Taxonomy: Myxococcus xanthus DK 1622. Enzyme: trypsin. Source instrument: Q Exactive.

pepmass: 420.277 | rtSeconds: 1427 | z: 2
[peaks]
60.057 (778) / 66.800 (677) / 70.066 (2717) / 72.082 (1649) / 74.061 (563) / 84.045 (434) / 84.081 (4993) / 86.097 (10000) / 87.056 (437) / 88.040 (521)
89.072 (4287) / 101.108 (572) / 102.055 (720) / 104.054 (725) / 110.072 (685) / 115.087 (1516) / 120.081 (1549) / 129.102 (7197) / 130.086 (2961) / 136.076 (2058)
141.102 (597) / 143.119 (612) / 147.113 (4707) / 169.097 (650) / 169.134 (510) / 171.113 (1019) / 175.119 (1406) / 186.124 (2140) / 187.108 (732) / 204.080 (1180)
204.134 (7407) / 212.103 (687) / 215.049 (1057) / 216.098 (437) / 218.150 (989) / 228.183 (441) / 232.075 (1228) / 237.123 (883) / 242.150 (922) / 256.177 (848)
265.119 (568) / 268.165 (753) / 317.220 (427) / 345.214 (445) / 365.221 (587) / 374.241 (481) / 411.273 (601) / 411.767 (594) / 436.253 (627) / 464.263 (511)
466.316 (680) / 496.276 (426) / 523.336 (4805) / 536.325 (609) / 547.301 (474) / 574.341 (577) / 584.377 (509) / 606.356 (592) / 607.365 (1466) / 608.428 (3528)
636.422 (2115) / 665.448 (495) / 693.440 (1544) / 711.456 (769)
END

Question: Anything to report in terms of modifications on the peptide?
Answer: No.

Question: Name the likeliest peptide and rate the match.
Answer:
#1 RVPLGIGK, 0.99

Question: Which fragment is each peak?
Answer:
imm(L/I) 86.097
y2 204.134
y1-H2O 129.102
imm(K-NH3) 84.081
b5 523.336
y1 147.113
a6 608.428
y1-NH3 130.086
imm(P) 70.066
y2-H2O 186.124
b6 636.422
imm(V) 72.082
b7 693.440
internal LG 171.113
b2 256.177
internal PLG 268.165
y2-NH3 187.108
b4 466.316
internal LG-CO 143.119
p-H2O 2+ 411.273
p-NH3 2+ 411.767
imm(K) 101.108
y6 584.377
a7 665.448
y4 374.241
a2 228.183
y3 317.220

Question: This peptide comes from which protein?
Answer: Aminopeptidase (BHS09_13750, A0AAE6KS52), residues 316 to 323 (not unique: other genes encoding it, 1).

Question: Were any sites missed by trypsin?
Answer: 1; cleavage was missed after R1.

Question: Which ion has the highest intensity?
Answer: m/z 86.097 represents imm(L/I), namely the immonium ion of leucine or isoleucine.